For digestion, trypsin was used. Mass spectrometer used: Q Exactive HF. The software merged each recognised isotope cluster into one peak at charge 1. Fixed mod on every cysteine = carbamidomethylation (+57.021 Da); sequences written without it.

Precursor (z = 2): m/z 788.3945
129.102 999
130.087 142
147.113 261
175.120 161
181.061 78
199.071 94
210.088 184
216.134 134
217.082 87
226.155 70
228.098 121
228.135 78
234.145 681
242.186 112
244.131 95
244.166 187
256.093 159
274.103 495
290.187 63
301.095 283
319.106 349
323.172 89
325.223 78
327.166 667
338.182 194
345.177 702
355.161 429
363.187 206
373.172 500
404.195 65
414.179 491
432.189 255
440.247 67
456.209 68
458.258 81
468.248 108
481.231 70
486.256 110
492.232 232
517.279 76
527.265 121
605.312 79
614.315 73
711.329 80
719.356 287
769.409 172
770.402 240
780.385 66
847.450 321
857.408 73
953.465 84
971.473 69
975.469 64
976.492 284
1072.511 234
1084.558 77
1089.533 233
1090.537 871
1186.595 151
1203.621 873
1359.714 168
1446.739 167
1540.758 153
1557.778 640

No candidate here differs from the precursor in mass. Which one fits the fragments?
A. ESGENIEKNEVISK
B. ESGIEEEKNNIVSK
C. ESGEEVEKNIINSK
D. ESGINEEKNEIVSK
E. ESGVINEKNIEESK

E fits best.

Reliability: near certain
Fragment annotation: 147.113 is y1, 234.145 is y2, 363.187 is y3, 492.232 is y4, 605.312 is y5, 719.356 is y6, 847.450 is y7, 976.492 is y8, 1090.537 is y9, 1203.621 is y10, 1359.714 is y12, 1446.739 is y13, 217.082 is b2, 274.103 is b3, 373.172 is b4, 486.256 is b5, 971.473 is b9, 1084.558 is b10, 129.102 is y1-H2O, 130.087 is y1-NH3, 216.134 is y2-H2O, 345.177 is y3-H2O, 1186.595 is y10-NH3, 199.071 is b2-H2O, 256.093 is b3-H2O, 355.161 is b4-H2O, 468.248 is b5-H2O, 711.329 is b7-H2O, 953.465 is b9-H2O, 458.258 is a5, 228.135 is IN internal, 244.131 is SGV internal